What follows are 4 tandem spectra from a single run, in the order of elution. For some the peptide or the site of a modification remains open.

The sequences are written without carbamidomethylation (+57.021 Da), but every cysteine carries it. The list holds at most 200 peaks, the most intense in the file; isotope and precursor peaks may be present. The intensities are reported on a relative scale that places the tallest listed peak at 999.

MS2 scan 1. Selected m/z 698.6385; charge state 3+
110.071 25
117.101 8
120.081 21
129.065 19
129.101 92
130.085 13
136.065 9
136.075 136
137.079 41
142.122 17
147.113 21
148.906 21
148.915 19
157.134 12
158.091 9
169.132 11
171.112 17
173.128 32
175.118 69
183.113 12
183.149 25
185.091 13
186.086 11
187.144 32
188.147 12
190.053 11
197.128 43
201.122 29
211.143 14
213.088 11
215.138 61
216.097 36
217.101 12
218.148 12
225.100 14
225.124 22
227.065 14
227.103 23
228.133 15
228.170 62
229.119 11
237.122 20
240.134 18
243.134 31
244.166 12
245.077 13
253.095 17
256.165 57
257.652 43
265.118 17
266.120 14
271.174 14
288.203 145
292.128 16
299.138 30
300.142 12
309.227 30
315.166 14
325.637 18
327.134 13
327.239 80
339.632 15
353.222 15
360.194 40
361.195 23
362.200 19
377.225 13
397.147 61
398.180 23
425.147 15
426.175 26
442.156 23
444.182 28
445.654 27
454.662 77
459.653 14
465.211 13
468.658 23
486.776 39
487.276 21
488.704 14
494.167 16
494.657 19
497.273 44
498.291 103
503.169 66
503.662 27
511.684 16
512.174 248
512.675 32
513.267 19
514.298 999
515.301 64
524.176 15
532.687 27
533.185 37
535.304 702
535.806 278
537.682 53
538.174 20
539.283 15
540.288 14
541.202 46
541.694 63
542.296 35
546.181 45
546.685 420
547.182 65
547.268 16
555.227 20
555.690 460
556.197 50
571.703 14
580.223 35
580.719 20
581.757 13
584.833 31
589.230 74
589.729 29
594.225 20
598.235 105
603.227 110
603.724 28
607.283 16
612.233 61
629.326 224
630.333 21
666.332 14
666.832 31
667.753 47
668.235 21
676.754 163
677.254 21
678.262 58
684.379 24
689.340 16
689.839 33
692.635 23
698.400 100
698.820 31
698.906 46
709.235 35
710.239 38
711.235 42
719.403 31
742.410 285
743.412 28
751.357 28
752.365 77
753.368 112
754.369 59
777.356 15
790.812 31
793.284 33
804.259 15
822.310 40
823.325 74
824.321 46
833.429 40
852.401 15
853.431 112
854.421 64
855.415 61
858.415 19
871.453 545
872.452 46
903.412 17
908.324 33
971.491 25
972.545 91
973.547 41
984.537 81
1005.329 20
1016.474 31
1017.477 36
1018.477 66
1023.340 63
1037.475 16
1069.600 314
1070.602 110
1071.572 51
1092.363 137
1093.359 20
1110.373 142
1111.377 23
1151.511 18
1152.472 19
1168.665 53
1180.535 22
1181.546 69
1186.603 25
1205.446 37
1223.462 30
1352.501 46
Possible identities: {"SSNHN(deam)HDDDSIEIDPELR": "90%", "SSN(deam)HNHDDDSIEIDPELR": "5%"}
These differ only in where the modification sits.
Explained intensity: 52%
Protein match: Uncharacterized protein (KIW84_076220, A0A9D4VXI3)
Residues: 48-65
Neutral mass: 2092.894 Da
Peak assignments under the best match: 175.12 y1, 288.20 y2, 514.30 y4, 257.65 y4 2+, 629.33 y5, 315.17 y5 2+, 742.41 y6, 871.45 y7, 984.54 y8, 1071.57 y9, 1186.60 y10, 777.36 y13 2+, 426.18 b4, 541.20 b5, 678.26 b6, 339.63 b6 2+, 793.28 b7, 397.15 b7 2+, 454.66 b8 2+, 1023.34 b9, 512.17 b9 2+, 1110.37 b10, 555.69 b10 2+, 1223.46 b11, 612.23 b11 2+, 1352.50 b12, 676.75 b12 2+, 790.81 b14 2+, 158.09 y1-NH3, 271.17 y2-NH3, 497.27 y4-NH3, 854.42 y7-NH3, 524.18 b5-NH3, 445.65 b8-H2O 2+, 1005.33 b9-H2O, 503.17 b9-H2O 2+, 503.66 b9-NH3 2+, 1092.36 b10-H2O, 546.69 b10-H2O 2+, 1205.45 b11-H2O, 603.23 b11-H2O 2+, 667.75 b12-H2O 2+, 668.24 b12-NH3 2+, 398.18 a4, 692.64 p-H2O 3+, 173.13 int SI-CO, 183.11 int SI-H2O, 185.09 int DP-CO, 201.12 int SI, 213.09 int DP, 215.14 int IE-CO, 225.10 int HN(deam)-CO, 225.12 int IE-H2O, 227.10 int PE, 229.12 int ID, 243.13 int IE, 253.10 int HN(deam), 110.07 imm H, 512.68 b9 2+ iso1, 515.30 y4 iso1, 547.18 b10-H2O 2+ iso1, 556.20 b10 2+ iso1, 603.72 b11-H2O 2+ iso1, 630.33 y5 iso1, 677.25 b12 2+ iso1, 743.41 y6 iso1, 872.45 y7 iso1, 1093.36 b10-H2O iso1, 1111.38 b10 iso1

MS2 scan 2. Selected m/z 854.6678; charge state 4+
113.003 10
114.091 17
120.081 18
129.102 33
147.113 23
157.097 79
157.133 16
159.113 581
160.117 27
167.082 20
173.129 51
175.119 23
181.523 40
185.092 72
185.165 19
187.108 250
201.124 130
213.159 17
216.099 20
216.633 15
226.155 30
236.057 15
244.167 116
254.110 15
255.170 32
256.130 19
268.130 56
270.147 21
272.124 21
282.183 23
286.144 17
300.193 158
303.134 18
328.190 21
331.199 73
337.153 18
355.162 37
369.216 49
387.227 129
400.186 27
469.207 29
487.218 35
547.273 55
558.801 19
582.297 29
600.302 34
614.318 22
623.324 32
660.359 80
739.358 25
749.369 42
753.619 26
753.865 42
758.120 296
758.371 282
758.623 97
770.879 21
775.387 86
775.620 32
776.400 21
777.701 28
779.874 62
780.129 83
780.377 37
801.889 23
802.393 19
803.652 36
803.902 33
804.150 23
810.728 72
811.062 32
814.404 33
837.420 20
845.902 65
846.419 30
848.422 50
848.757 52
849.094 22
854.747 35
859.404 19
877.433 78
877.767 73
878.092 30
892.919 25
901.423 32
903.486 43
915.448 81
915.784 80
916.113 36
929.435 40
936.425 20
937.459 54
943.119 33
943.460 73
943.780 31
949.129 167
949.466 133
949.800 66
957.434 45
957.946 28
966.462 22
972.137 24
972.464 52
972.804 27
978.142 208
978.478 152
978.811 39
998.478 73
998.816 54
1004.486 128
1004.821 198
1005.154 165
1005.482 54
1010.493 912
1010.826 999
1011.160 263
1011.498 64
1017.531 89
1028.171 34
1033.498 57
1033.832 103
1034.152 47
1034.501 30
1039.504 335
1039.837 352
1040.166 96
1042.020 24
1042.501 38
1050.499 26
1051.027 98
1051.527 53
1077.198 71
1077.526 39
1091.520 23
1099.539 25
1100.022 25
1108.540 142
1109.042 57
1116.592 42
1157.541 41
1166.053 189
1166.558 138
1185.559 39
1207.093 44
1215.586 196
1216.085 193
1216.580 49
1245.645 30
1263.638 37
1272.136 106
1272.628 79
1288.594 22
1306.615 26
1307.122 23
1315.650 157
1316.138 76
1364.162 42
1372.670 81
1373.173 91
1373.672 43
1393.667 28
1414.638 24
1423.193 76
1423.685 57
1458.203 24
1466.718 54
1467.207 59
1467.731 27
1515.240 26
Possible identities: {"SVLSPSTNSLVDDQVRN(deam)ENNEVNKDISESPK": "60%", "SVLSPSTNSLVDDQVRNENN(deam)EVNKDISESPK": "20%", "SVLSPSTNSLVDDQVRNEN(deam)NEVNKDISESPK": "15%"}
These differ only in where the modification sits.
Protein match: SLH domain-containing protein (KIW84_012805, A0A9D5BIE7)
Residues: 397-427
Neutral mass: 3414.642 Da
Peak assignments under the best match: 147.11 y1, 244.17 y2, 331.20 y3, 547.27 y5, 660.36 y6, 775.39 y7, 903.49 y8, 1017.53 y9, 1116.59 y10, 558.80 y10 2+, 1245.65 y11, 623.32 y11 2+, 801.89 y14 2+, 859.40 y15 2+, 937.46 y16 2+, 1051.03 y18 2+, 1108.54 y19 2+, 739.36 y19 3+, 1166.05 y20 2+, 777.70 y20 3+, 1215.59 y21 2+, 810.73 y21 3+, 1272.14 y22 2+, 848.42 y22 3+, 877.43 y23 3+, 1372.67 y24 2+, 915.45 y24 3+, 1423.19 y25 2+, 949.13 y25 3+, 1466.72 y26 2+, 978.14 y26 3+, 1515.24 y27 2+, 1010.49 y27 3+, 1039.50 y28 3+, 779.87 y28 4+, 1077.20 y29 3+, 187.11 b2, 300.19 b3, 387.23 b4, 1315.65 b13, 129.10 y1-H2O, 226.16 y2-H2O, 157.10 y3-H2O 2+, 758.37 y7-NH3, 614.32 y11-H2O 2+, 1042.02 y18-H2O 2+, 1042.50 y18-NH3 2+, 1099.54 y19-H2O 2+, 1100.02 y19-NH3 2+, 1157.54 y20-NH3 2+, 1364.16 y24-NH3 2+, 1458.20 y26-NH3 2+, 282.18 b3-H2O, 369.22 b4-H2O, 159.11 a2, 167.08 int SP-H2O, 173.13 int LS-CO, 185.09 int SP, 201.12 int LS, 216.10 int TN, 268.13 int PST-H2O, 286.14 int PST, 303.13 int STN, 328.19 int LVD, 400.19 int PSTN, 487.22 int PSTNS, 600.30 int PSTNSL, 160.12 a2 iso1, 780.13 y28 4+ iso1, 780.38 y28 4+ iso2, 802.39 y14 2+ iso1, 811.06 y21 3+ iso1, 848.76 y22 3+ iso1, 849.09 y22 3+ iso2, 877.77 y23 3+ iso1, 915.78 y24 3+ iso1, 916.11 y24 3+ iso2, 949.47 y25 3+ iso1, 949.80 y25 3+ iso2, 978.48 y26 3+ iso1, 978.81 y26 3+ iso2, 1010.83 y27 3+ iso1, 1011.16 y27 3+ iso2, 1011.50 y27 3+ iso3, 1039.84 y28 3+ iso1, 1040.17 y28 3+ iso2, 1051.53 y18 2+ iso1, 1077.53 y29 3+ iso1, 1109.04 y19 2+ iso1, 1166.56 y20 2+ iso1, 1216.09 y21 2+ iso1, 1216.58 y21 2+ iso2, 1272.63 y22 2+ iso1, 1373.17 y24 2+ iso1, 1373.67 y24 2+ iso2, 1423.69 y25 2+ iso1, 1467.21 y26 2+ iso1

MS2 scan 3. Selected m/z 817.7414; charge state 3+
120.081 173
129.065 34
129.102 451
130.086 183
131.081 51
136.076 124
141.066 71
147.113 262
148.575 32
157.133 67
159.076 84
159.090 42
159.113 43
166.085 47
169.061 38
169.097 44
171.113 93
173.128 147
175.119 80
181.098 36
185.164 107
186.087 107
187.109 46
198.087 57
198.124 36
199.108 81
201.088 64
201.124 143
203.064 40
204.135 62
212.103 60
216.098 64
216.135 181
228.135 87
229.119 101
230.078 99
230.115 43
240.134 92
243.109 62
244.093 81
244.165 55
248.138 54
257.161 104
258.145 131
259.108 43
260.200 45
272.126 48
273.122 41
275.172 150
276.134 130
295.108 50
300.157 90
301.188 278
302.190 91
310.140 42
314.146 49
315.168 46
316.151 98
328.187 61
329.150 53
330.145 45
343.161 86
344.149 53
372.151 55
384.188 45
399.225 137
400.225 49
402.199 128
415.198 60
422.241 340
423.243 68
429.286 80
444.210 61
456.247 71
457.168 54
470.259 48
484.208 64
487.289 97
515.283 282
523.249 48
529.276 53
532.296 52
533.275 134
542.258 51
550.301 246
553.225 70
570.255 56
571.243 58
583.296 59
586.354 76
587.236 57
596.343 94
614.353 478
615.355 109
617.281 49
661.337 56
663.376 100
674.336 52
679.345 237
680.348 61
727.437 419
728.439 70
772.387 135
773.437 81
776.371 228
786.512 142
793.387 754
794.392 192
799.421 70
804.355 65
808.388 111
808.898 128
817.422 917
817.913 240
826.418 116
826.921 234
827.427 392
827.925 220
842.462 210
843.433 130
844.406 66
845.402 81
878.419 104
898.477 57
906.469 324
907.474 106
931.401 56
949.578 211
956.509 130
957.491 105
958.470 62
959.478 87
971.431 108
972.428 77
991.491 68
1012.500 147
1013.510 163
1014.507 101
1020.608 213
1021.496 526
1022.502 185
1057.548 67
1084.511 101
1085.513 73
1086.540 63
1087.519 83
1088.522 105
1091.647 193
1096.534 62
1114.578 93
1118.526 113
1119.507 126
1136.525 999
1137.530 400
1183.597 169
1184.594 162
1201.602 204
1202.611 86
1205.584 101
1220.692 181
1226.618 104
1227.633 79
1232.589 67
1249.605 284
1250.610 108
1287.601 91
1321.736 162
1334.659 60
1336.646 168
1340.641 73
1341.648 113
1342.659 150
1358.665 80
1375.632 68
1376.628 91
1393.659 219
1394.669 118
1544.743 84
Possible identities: {"SKADIVIDNTGSLDDLNEQFQK at M+1": "99%"}
Explained intensity: 56%
Protein match: Dephospho-CoA kinase (KIW84_031001, A0A9D4XTV7)
Residues: 169-190
Neutral mass: 2450.202 Da (M+1 peak)
Peak assignments: 147.11 y1, 275.17 y2, 422.24 y3, 550.30 y4, 679.35 y5, 793.39 y6, 906.47 y7, 1021.50 y8, 1136.53 y9, 1249.61 y10, 1336.65 y11, 1393.66 y12, 216.14 b2, 402.20 b4, 515.28 b5, 258.15 b5 2+, 614.35 b6, 727.44 b7, 842.46 b8, 956.51 b9, 1057.55 b10, 529.28 b10 2+, 1114.58 b11, 1201.60 b12, 1544.74 b15, 1088.52 b20 2+, 129.10 y1-H2O, 130.09 y1-NH3, 257.16 y2-H2O, 533.28 y4-NH3, 661.34 y5-H2O, 1119.51 y9-NH3, 1232.59 y10-NH3, 1376.63 y12-NH3, 198.12 b2-H2O, 199.11 b2-NH3, 384.19 b4-H2O, 596.34 b6-H2O, 1183.60 b12-H2O, 487.29 a5, 586.35 a6, 131.08 int TG-CO, 141.07 int TG-H2O, 159.08 int TG, 173.13 int SL-CO, 198.09 int NT-H2O, 201.12 int SL, 216.10 int NT, 228.14 int LN, 229.12 int DI, 230.08 int DN, 244.09 int NE, 248.14 int QF-CO, 273.12 int NTG, 276.13 int QF, 300.16 int ADI, 315.17 int KAD, 316.15 int SLD, 328.19 int DIV, 343.16 int IDN, 344.15 int LDD, 372.15 int NEQ, 399.23 int ADIV, 444.21 int IDNT, 120.08 imm F, 400.23 int ADIV iso1, 423.24 y3 iso1, 615.36 b6 iso1, 680.35 y5 iso1, 728.44 b7 iso1, 794.39 y6 iso1, 907.47 y7 iso1, 1022.50 y8 iso1, 1137.53 y9 iso1, 1184.59 b12-H2O iso1, 1202.61 b12 iso1, 1250.61 y10 iso1, 1394.67 y12 iso1

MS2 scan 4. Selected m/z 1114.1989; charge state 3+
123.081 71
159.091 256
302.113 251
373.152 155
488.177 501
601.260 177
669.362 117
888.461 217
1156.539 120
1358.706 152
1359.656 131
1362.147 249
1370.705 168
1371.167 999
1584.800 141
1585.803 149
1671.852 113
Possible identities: {"DAWDLPSAAVKN(deam)GDNNSPELDELAEAEELVK": "30%", "DAWDLPSAAVKNGDNNSPELDELAEAEELVK at M+1": "20%", "DAWDLPSAAVKNGDN(deam)NSPELDELAEAEELVK": "5%"}
Deamidation and a 13C precursor both add about 1 Da.
Neutral mass: 3339.575 Da
Peak assignments under the best match: 888.46 y8, 1358.71 y12, 1584.80 y14, 373.15 b3, 488.18 b4, 601.26 b5, 1362.15 y26-NH3 2+, 302.11 int WD, 159.09 imm W, 1585.80 y14 iso1

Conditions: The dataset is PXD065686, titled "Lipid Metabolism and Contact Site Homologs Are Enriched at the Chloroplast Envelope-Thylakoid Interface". Organism: Lathyrus oleraceus. Sample conditions: material: chloroplast membrane fraction; extract: sucrose gradient membrane fraction, in-gel tryptic digest. The protein sample was treated with trypsin for digestion. Which instrument? Orbitrap Eclipse.